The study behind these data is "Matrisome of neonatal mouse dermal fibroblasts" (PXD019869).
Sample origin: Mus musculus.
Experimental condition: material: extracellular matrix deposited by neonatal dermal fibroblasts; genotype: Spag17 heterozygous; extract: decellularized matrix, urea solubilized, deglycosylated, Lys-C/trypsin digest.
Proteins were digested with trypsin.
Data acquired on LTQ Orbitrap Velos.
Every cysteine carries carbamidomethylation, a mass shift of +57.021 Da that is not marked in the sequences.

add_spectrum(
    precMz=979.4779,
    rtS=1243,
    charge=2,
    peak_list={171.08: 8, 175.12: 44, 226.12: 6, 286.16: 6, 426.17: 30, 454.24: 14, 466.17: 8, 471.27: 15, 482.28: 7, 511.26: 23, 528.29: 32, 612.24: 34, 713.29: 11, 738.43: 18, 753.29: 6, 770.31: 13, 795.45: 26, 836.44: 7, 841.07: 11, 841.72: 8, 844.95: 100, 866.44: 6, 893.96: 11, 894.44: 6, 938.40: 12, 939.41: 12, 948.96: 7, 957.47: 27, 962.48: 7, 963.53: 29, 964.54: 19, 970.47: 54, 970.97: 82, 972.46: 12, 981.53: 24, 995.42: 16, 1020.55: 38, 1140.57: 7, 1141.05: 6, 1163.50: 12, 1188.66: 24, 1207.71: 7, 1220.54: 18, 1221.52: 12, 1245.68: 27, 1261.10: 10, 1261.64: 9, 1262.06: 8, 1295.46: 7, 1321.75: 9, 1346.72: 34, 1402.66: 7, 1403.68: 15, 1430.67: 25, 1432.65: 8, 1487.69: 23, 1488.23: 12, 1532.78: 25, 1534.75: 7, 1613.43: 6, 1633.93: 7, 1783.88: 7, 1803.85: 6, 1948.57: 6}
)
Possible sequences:
1. N[Ammonia-loss]GDRGETGPAGPAGPIGPAGAR: leaning, 70%
Neutral mass: 1956.941 Da
Fragment assignments: {"y1+": 175.12, "internal GPA": 226.12, "y3-NH3+": 286.16, "b4+": 426.17, "y5-NH3+": 454.24, "b5-NH3+": 466.17, "y5+": 471.27, "y11++": 482.28, "y6-NH3+": 511.26, "y6+": 528.29, "b6+": 612.24, "b7+": 713.29, "y8+": 738.43, "b8-NH3+": 753.29, "b8+": 770.31, "y9+": 795.45, "y19-NH3++": 836.44, "y19++": 844.95, "y20-NH3++": 893.96, "b10+": 938.40, "b10+ iso1": 939.41, "y11+": 963.53, "precursor-H2O++": 970.47, "precursor-NH3++": 970.97, "b11+": 995.42, "y12+": 1020.55, "b13+": 1163.50, "y14+": 1188.66, "b14+": 1220.54, "y15+": 1245.68, "y16+": 1346.72, "b16+": 1430.67, "b17+": 1487.69, "y18+": 1532.78}